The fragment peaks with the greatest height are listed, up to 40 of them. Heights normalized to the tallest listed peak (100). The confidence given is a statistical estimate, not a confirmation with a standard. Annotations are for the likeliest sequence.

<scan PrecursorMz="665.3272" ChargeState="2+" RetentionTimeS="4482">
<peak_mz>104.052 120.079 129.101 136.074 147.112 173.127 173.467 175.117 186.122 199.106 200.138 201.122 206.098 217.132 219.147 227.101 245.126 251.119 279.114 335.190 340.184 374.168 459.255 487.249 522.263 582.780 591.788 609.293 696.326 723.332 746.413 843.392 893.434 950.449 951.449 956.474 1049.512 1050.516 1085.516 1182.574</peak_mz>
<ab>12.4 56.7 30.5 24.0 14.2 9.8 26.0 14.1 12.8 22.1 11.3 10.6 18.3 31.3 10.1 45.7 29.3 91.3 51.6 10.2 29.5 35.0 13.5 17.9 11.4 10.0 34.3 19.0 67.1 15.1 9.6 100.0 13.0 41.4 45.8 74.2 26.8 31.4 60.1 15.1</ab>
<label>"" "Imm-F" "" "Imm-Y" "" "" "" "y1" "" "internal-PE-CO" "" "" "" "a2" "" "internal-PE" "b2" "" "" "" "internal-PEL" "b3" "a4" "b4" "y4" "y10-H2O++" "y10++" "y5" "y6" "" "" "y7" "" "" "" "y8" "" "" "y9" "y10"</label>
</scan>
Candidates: {"FPELFSSSPYR": "99%"}
PTMs: none
Molecular formula: C63H88N14O18
Calculated mass: 1328.6401 Da
Protein: Ciliary neurotrophic factor receptor subunit alpha (H4Q32_022691, A0ABQ8MBH6)
Protein positions: 114-124
Neutral mass: 1328.640 Da
Probably co-isolated: MFVGGLSWDTSK (2+, m/z 664.32): 147.11 = y1, 279.11 = b2, 335.19 = y3, 893.43 = y8, 950.45 = y9, 1049.51 = y10

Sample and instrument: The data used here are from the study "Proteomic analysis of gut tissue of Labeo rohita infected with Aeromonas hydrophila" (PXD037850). Biological source: Labeo rohita. Conditions of this sample: material: intestine tissue; treatment: vehicle (PBS injection); time: 48 hours post infection. Enzyme used for proteolysis: trypsin. Spectra were recorded on Orbitrap Fusion using HCD fragmentation.